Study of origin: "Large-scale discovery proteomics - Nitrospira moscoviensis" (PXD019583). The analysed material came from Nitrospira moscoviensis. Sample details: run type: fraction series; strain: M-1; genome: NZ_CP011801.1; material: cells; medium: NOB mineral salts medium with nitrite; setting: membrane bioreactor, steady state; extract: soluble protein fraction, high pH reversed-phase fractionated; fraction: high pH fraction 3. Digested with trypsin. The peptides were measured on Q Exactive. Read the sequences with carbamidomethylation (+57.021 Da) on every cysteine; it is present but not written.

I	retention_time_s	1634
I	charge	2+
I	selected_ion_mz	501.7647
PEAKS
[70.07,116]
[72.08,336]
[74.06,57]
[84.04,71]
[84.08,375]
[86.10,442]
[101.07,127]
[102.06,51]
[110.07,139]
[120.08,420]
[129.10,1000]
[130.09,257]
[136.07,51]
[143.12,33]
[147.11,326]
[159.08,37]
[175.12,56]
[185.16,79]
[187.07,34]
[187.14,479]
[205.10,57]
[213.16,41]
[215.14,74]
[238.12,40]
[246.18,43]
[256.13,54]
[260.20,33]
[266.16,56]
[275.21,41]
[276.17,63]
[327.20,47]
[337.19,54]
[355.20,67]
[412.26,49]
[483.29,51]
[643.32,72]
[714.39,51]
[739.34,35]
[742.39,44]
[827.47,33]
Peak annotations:
ion	m/z
y1	147.11
y2	246.18
y1-H2O	129.10
y1-NH3	130.09
y5-H2O	483.29
b7-H2O	739.34
a1	84.04
int. PGT-H2O	238.12
int. PGT	256.13
int. PGTV	355.20
imm P	70.07
imm V	72.08
imm T	74.06
imm K-NH3	84.08
imm Q	101.07
imm F	120.08
Hits:
1. (pyro)-QDFKPGTVK (very likely, 90%)
PTMs: cyclisation to pyroglutamate on the N-terminus
Chemical formula: C46H71N11O14
Calculated monoisotopic mass: 1001.5182 Da
Error: -3.3 ppm
Matched intensity: 61%
Bond coverage: 2 of 8
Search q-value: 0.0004
Protein match: Lipoprotein (NITMOv2_1259, A0A0K2GAQ7)
Protein positions: 87-95
Organism: Nitrospira moscoviensis
Order not shown by the fragments: Q1-T7